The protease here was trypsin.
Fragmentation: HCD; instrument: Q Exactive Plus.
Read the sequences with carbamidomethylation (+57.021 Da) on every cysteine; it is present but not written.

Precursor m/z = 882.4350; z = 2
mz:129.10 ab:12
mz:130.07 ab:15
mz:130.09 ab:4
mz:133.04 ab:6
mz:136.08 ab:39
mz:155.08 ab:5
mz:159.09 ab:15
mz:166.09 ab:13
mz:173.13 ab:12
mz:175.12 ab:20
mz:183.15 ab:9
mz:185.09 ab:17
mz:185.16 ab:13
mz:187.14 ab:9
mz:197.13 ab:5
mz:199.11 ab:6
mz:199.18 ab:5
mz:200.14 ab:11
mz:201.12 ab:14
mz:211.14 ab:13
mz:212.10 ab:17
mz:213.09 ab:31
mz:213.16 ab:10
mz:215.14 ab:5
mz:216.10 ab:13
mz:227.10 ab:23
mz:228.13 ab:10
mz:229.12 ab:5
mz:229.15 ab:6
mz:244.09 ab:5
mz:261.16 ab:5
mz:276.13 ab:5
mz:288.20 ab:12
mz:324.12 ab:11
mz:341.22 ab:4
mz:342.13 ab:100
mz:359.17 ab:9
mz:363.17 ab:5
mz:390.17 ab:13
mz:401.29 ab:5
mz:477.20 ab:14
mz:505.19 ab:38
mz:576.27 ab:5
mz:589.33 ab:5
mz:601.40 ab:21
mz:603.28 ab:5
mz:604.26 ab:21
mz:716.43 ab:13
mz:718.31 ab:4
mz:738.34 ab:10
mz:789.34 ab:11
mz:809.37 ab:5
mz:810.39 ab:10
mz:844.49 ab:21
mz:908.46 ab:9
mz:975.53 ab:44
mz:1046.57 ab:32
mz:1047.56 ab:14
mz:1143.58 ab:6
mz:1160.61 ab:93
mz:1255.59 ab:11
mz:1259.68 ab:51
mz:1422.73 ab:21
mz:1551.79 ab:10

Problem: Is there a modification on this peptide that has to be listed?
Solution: No, there is none to report.

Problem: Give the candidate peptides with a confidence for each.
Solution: DPEYVNAMQDSLLLR (99%)

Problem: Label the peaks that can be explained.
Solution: imm Y 136.08 | int. SL-CO 173.13 | y1 175.12 | a2 185.09 | int. PE-CO 199.11 | int. SL 201.12 | b2 213.09 | int. QD-CO 216.10 | int. PE 227.10 | int. QD 244.09 | y2 288.20 | b3-H2O 324.12 | b3 342.13 | int. PEY 390.17 | y3 401.29 | a4 477.20 | b4 505.19 | y5 601.40 | b5 604.26 | y6 716.43 | b6 718.31 | b7 789.34 | y7 844.49 | y8 975.53 | y9 1046.57 | y10-NH3 1143.58 | y10 1160.61 | y11 1259.68 | y12 1422.73 | y13 1551.79

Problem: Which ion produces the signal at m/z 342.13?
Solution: Peak m/z 342.13 -> b3: the first 3 residues (DPE), charge 1+.

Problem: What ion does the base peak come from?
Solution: It is b3 at m/z 342.13: the first 3 residues (DPE), charge 1+.

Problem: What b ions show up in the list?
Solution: b2, b3, b4, b5, b6 and b7.